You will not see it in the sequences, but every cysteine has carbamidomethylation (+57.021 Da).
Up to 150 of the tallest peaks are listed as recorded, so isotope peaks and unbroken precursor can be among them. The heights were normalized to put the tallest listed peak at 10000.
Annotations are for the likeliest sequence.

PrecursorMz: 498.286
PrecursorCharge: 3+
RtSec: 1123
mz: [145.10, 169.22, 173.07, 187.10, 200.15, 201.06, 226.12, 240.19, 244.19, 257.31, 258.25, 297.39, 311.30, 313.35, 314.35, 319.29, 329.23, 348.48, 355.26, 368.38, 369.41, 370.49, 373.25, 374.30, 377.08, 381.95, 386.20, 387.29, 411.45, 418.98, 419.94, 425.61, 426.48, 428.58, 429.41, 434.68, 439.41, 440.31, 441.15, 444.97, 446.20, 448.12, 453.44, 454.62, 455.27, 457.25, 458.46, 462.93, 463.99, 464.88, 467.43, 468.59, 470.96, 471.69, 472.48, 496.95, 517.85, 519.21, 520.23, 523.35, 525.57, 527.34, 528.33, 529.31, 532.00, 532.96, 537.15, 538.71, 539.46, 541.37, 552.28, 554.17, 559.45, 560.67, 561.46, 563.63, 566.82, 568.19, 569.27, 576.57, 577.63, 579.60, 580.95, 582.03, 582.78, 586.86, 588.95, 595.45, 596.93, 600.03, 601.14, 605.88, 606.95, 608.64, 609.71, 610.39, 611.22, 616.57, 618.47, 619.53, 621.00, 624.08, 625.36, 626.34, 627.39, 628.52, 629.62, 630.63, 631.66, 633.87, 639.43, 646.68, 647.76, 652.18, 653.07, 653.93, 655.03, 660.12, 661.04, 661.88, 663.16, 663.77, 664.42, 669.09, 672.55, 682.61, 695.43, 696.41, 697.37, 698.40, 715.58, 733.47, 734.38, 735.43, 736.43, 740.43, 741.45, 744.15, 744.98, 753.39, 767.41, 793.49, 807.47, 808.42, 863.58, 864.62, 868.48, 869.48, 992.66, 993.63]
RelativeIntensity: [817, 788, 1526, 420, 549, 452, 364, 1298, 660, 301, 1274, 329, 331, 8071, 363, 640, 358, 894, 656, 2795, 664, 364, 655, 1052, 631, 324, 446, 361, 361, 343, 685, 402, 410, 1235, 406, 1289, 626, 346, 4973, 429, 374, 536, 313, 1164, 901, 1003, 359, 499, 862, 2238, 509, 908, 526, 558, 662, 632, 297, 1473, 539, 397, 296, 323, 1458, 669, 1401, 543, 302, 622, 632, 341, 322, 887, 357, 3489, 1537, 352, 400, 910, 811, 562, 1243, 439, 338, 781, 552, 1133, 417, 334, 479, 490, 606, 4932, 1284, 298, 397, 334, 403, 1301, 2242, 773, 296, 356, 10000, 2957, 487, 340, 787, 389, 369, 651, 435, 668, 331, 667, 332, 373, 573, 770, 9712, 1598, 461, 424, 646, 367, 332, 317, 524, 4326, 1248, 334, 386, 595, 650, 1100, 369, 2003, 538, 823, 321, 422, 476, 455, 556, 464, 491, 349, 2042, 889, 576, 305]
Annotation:
* 258.25 = y3
* 386.20 = y4
* 457.25 = y5
* 528.33 = y6
* 625.36 = y7
* 313.35 = y7++
* 992.66 = y11
* 560.67 = y12++
* 374.30 = y12+++
* 661.04 = y14++
* 441.15 = y14+++
* 696.41 = y15++
* 464.88 = y15+++
* 173.07 = b2
* 244.19 = b3
* 373.25 = b4
* 740.43 = b8
* 868.48 = b9
* 434.68 = b9++
* 519.21 = b11++
* 554.17 = b12++
* 618.47 = b13++
* 240.19 = y3-H2O
* 145.10 = a2
* 529.31 = y6 isotope
* 626.34 = y7 isotope
* 741.45 = b8 isotope
* 869.48 = b9 isotope
* 993.63 = y11 isotope
Best candidate: TAAEKPAAKPAAKPAA
Reliability: very strong, 99%
Modified residues: none
Chemical formula: C66H113N19O20
Calculated monoisotopic mass: 1491.8409 Da
Bonds covered: 11 of 15
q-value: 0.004
Observed mass: 1491.836 Da
Stretches of unproven order: P6-A8, P14-A16

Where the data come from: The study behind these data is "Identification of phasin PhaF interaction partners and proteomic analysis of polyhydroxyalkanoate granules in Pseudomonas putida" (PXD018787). Sample: Pseudomonas putida KT2440. Sample details: strain: KT2440; material: soluble cell lysate, Ni-Sepharose eluate; treatment: His6-PhaF bait pull-down; medium: M63 nitrogen-limited minimal medium with 15 mM sodium octanoate; time: 24 hours; extract: Ni-Sepharose affinity elution. The digestion used trypsin. Precursors were fragmented using CID; instrument: LTQ Orbitrap Velos. Fragments were measured at unit resolution, so match them within 0.5 m/z.